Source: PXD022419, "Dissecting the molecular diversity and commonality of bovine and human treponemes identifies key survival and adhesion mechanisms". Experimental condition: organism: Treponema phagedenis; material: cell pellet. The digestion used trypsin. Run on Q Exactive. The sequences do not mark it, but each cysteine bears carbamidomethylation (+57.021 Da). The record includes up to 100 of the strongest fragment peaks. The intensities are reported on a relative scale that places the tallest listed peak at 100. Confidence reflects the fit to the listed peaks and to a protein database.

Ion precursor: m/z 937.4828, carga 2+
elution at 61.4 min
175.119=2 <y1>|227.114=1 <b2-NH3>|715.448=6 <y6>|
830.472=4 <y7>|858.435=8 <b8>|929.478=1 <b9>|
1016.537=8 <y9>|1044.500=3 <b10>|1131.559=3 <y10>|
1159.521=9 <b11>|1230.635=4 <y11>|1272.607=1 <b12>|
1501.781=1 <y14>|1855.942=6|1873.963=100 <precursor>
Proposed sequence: SREGTIVDADDLINSLR
Match confidence: 0.99
Mods: none | Molecular formula: C77H132N24O30 | Precursor mass error: -1.6 ppm | Cleavages seen: 9 of 16 | Protein match: Arginine--tRNA ligase (argS, A0AAE6IVN8) | Measured neutral mass: 1872.951 Da | Order not fixed by the main ion series: S1-E3, G4-I6, I13-L16